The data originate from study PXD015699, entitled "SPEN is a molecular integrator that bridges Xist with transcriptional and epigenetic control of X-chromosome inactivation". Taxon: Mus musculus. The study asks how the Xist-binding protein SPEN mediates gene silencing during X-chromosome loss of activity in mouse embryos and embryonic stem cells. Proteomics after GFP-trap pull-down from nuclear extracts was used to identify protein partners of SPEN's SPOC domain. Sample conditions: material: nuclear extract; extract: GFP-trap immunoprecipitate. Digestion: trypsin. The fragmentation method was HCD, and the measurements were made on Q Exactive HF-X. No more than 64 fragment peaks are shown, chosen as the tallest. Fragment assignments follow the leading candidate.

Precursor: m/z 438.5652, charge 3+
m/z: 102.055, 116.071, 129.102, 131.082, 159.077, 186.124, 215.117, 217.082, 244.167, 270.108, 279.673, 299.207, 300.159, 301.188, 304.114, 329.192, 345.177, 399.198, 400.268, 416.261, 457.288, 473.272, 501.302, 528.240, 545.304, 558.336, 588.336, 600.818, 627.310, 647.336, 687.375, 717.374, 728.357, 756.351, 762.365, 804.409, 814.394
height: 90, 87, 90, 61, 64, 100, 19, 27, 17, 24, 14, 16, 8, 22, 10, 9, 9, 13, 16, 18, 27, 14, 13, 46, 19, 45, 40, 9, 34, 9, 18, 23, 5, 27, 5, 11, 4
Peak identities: {"400.268": "y3 +PRK", "457.288": "y4 +G", "558.336": "y5 +T", "279.673": "y5++", "687.375": "y6 +E", "600.818": "y10++", "399.198": "b3 +(ac)-AER", "528.240": "b4 +E", "627.310": "b5 +V", "756.351": "b6 +E", "129.102": "y1-H2O", "728.357": "a6", "102.055": "Imm-E"}
Interpretation: (ac)-AEREVETGPRK, 0.99
Formula: C54H92N18O20; Theoretical neutral mass: 1312.6735 Da; Bond coverage: 7 of 10; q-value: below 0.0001; Residues whose order the peaks leave open: E2-R3, P9-K11